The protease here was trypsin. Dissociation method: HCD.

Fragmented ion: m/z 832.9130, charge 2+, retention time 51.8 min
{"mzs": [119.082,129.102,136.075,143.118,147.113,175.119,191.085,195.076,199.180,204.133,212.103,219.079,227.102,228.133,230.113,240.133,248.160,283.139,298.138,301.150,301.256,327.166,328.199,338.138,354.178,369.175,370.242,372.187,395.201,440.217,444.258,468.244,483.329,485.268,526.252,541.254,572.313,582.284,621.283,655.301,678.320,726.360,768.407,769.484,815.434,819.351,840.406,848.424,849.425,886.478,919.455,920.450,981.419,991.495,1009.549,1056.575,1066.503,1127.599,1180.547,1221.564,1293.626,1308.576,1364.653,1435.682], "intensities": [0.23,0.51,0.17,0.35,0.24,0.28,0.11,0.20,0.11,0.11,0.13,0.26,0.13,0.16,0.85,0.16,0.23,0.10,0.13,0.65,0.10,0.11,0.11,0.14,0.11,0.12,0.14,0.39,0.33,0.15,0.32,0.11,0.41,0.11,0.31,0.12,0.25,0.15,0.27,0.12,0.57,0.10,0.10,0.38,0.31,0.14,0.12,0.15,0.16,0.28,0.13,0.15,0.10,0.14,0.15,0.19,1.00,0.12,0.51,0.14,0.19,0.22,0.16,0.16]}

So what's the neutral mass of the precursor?
Computed: 1663.811 Da. Method: (m/z − 1.00728) × 2.

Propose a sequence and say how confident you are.
  TQAALNPENTVYDTK 0.99

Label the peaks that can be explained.
129.102 -> y1-H2O, 136.075 -> imm Y, 147.113 -> y1, 212.103 -> b2-H2O, 230.113 -> b2, 248.160 -> y2, 283.139 -> b3-H2O, 301.150 -> b3, 354.178 -> b4-H2O, 372.187 -> b4, 468.244 -> b5-NH3, 485.268 -> b5, 526.252 -> y4, 582.284 -> b6-NH3, 726.360 -> y6, 840.406 -> y7, 1066.503 -> y9, 1180.547 -> y10, 1293.626 -> y11, 1364.653 -> y12, 1435.682 -> y13

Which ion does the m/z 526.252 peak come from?
The peak at m/z 526.252 is y4: the last 4 residues (YDTK), charge 1+.

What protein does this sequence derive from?
Heat shock protein 70 (PANT1444_LOCUS8549, A0A7S0EH56, Phaeocystis antarctica), residues 31 to 45.

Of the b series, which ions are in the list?
b2, b3, b4 and b5.